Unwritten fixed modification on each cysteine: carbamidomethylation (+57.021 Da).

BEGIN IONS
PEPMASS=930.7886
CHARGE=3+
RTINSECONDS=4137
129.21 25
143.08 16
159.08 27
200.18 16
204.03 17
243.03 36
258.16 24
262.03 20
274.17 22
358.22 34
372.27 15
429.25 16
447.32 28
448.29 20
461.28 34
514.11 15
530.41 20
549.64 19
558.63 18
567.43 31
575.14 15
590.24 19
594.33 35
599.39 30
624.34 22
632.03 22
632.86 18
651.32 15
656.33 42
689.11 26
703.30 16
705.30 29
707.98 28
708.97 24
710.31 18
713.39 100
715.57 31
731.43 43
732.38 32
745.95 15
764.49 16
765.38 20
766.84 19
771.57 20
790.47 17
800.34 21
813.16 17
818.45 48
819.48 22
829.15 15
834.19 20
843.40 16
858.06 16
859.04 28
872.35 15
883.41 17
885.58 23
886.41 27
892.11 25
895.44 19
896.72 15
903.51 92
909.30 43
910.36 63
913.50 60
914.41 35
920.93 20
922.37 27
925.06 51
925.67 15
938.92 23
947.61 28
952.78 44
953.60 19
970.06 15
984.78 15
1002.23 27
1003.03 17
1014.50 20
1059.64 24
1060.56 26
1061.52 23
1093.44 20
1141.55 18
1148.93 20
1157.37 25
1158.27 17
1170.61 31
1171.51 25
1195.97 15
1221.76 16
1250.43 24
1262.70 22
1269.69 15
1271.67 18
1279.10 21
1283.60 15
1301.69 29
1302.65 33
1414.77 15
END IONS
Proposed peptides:
1. SM[Oxidation]GGKEDLIWELLNQAQEHFGKDK picked at isotope +1: 0.85
Elemental formula: C122H189N33O40S | Calculated monoisotopic mass: 2788.3490 Da | Species: Homo sapiens | Neutral mass: 2789.344 Da (M+1 peak)
Assigned peaks:
| m/z | ion |
|---|---|
| 731.43 | y6 |
| 594.33 | y5 |
| 567.43 | b10²⁺ |
| 1301.69 | y11 |
| 447.32 | y4 |
| 707.98 | y12²⁺ |
| 947.61 | b9 |
| 922.37 | y15²⁺ |
| 159.08 | imm W |
| 1157.37 | y19²⁺ |
| 129.21 | y1-H2O |
| 1059.64 | y9 |
| 1262.70 | b11 |
| 632.03 | b11²⁺ |
| 274.17 | b3-H2O |
| 530.41 | y9²⁺ |
| 262.03 | y2 |
| 764.49 | y13²⁺ |
| 429.25 | y4-H2O |
| 703.30 | b7-H2O |
| 1414.77 | y12 |
| 829.15 | y14²⁺ |
| 372.27 | y3-H2O |

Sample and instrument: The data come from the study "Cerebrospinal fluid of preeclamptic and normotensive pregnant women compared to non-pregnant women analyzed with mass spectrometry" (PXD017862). Sample: Homo sapiens. Sample conditions: material: cerebrospinal fluid. The peptides come from proteins digested with trypsin. Note that the data were acquired on Orbitrap Fusion Lumos with HCD fragmentation. Fragments were measured at unit resolution, so match them within 0.5 m/z.